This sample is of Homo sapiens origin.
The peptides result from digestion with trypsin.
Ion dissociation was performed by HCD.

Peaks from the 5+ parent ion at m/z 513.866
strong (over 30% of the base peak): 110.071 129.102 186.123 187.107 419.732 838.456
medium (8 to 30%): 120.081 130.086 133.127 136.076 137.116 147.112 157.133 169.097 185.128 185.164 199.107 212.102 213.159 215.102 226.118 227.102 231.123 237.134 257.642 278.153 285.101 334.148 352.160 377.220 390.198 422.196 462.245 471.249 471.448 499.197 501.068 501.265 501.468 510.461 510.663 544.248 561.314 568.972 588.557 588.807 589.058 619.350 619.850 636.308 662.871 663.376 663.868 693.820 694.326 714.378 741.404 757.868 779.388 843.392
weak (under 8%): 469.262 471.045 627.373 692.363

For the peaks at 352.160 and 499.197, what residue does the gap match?
Here the gap is 147.037, a match for methionine (M) with oxidation with its residue mass of 147.035.

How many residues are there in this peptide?
22 residues.

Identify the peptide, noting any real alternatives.
DVHM[+15.9949]PKHPELADKNVPNLHVMK
Confidence in the match: almost certain

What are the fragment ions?
- H immonium, 110.071
- a2, 187.107
- y1-H2O, 129.102
- y7, 838.456
- y7 2+, 419.732
- b3, 352.160
- y1, 147.112
- y3, 377.220
- y6, 741.404
- y1-NH3, 130.086
- b12 2+ isotope, 694.326
- int PNLHV, 561.314
- y15 3+, 568.972
- p-CH4SO 5+ isotope, 501.265
- int PE, 227.102
- y2, 278.153
- b4, 499.197
- p-NH3 5+, 510.461
- p-CH4SO 5+ 2nd isotope, 501.468
- int PNLH, 462.245
- b12 2+, 693.820
- int VH, 237.134
- int LA-CO, 157.133
- p-NH3 5+ isotope, 510.663
- int PN, 212.102
- b9 2+, 544.248
- int HM[+15.9949], 285.101
- y20 5+ 2nd isotope, 471.448
- int PE-CO, 199.107
- b7-H2O 2+, 422.196
- int LA, 185.128
- y20 5+ isotope, 471.249
- y4 2+, 257.642
- b7-H2O, 843.392
- b2, 215.102
- b11 2+, 636.308
- b13 2+, 757.868
- b3-H2O, 334.148
- p-CH4SO 5+, 501.068
- y8 2+, 469.262
- y20 5+, 471.045